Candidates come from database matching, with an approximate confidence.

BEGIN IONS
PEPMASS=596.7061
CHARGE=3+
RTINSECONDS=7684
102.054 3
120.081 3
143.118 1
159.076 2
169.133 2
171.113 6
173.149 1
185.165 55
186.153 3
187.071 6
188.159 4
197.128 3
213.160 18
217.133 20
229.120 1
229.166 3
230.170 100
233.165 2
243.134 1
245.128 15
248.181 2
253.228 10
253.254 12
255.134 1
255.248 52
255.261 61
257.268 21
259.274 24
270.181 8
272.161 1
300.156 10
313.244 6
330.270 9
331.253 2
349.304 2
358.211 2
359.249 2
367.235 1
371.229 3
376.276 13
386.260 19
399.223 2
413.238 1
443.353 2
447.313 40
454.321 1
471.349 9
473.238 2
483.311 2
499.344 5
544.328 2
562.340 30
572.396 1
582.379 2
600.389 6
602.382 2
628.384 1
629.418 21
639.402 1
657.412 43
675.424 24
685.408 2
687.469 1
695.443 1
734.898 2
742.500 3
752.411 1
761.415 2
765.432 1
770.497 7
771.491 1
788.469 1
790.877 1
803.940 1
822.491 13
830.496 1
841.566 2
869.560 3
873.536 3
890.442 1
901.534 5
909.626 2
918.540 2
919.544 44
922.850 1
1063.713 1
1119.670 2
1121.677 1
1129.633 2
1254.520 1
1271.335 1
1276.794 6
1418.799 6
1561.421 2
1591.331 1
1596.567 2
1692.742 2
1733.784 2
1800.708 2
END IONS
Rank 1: VLGELK[TMT6plex]PFLDAK[TMT6plex]
Assignment confidence: 0.99
Modifications: a TMT 6/10/11-plex tag on K6 and a TMT 6/10/11-plex tag on K12; Calculated mass: 1787.0963 Da; Explained intensity: 53%; Bond coverage: 10 of 11; Protein: Uncharacterized protein (MGAL_10B055462, A0A8B6GZE3); Position in protein: 501-512; Protein's organism: Mytilus galloprovincialis
What each peak is:
| m/z | ion |
|---|---|
| 376.276 | y(1) +K[TMT6plex] |
| 447.313 | y(2) +A |
| 562.340 | y(3) +D |
| 675.424 | y(4) +L |
| 822.491 | y(5) +F |
| 919.544 | y(6) +P |
| 1276.794 | y(7) +K[TMT6plex] |
| 695.443 | y(8)(2+) +L |
| 213.160 | b(2) +VL |
| 270.181 | b(3) +G |
| 399.223 | b(4) +E |
| 869.560 | b(6) +LK[TMT6plex] |
| 359.249 | y(1)-NH3 |
| 544.328 | y(3)-H2O |
| 657.412 | y(4)-H2O |
| 901.534 | y(6)-H2O |
| 185.165 | a(2) |
| 371.229 | a(4) |
| 841.566 | a(6) |
| 300.156 | int LGE |
| 358.211 | int PFL |
| 413.238 | int LGEL |
| 473.238 | int PFLD |
| 582.379 | int ELK[TMT6plex]-H2O |
| 600.389 | int ELK[TMT6plex] |
| 602.382 | int K[TMT6plex]PF |
| 102.054 | imm. E |
| 120.081 | imm. F |
| 230.170 | intact tag |

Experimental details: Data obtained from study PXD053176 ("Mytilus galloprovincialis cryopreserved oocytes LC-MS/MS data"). The biological source of the sample is Mytilus galloprovincialis. Recorded for this sample: material: oocytes; multiplexed conditions: seawater control, DMSO 1.5 M, ethylene glycol 1.5 M, each cryoprotectant with flash freezing or monitored slow freezing; fraction: 6. Enzymatic digestion was performed using trypsin. The peptides were measured on LTQ Orbitrap Elite.